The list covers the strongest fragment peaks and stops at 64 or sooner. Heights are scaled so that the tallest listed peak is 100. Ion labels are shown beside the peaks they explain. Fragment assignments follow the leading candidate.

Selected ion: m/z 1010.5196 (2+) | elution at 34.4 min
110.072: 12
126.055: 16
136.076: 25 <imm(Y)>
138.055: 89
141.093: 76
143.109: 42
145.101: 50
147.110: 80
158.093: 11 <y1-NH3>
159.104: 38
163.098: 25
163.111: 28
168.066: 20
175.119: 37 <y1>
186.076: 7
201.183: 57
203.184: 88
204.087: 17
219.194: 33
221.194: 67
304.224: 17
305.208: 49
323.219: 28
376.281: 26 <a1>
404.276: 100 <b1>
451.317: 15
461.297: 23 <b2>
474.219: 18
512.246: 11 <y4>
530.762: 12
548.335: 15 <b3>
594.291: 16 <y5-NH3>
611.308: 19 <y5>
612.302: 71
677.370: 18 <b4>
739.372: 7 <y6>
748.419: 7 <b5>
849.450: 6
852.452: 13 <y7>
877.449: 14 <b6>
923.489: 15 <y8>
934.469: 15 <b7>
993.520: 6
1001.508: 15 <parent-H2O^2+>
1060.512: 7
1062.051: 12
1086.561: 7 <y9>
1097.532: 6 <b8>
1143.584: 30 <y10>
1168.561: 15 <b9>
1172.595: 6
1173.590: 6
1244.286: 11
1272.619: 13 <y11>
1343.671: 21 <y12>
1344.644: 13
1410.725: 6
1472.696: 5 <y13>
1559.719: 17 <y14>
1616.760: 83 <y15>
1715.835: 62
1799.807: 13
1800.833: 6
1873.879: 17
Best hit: (+304.21)-VGSEAEGYALQVSSYR
Confidence in the match: firm
Alternative assignments: none in contention
Calculated monoisotopic mass: 2019.0216 Da
Error: +1.5 ppm
Intensity explained: 34%
Precursor neutral mass: 2019.025 Da

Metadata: Sample conditions: organism: Mus musculus; strain: C57BL/6; material: circulating small extracellular vesicles from blood; extract: ultracentrifugation-purified small extracellular vesicles, tryptic peptides; diet: control diet and high fat diet samples mixed (iTRAQ). Digestion: trypsin. Instrument | Q Exactive.